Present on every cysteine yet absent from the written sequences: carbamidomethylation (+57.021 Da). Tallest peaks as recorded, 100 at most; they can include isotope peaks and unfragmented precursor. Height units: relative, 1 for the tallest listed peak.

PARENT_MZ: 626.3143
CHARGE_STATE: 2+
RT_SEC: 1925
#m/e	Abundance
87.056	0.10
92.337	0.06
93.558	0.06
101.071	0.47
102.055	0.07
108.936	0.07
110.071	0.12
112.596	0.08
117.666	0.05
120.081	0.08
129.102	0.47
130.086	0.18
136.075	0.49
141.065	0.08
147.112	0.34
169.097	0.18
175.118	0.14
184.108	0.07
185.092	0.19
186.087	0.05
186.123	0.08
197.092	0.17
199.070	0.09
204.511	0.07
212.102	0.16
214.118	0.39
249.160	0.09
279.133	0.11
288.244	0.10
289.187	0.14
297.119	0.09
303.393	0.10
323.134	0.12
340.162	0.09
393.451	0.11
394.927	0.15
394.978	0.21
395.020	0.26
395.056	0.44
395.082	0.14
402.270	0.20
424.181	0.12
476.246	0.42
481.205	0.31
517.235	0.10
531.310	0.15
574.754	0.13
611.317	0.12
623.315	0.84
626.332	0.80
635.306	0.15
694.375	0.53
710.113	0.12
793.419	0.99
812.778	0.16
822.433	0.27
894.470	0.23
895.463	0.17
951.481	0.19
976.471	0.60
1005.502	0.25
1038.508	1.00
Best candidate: VNSEQYELAAK
Reliability: confident
Modified residues: none | Share of listed intensity explained: 39% | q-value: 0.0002 | Protein match: Tropomyosin, putative (G4LV43) | Protein positions: 39-49 | Taxon: Schistosoma mansoni | Neutral mass: 1250.614 Da | Residues the ladder does not order: V1-N2
Identified fragments: 1038.508 y(9); 694.375 y(6); 136.075 immonium Y; 129.102 y(1)-H2O; 101.071 immonium Q; 476.246 y(8)++; 214.118 b(2); 147.112 y(1); 822.433 y(7); 402.270 y(4); 951.481 y(8); 130.086 y(1)-NH3; 197.092 b(2)-NH3; 531.310 y(5); 289.187 y(3); 87.056 immonium N; 186.123 a(2); 102.055 immonium E

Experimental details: The sample under study is from Schistosoma mansoni. Recorded for this sample: material: esophageal fragment of adult worm; time: adult, 45 days after mouse infection. The digestion used trypsin. Measured on Q Exactive HF.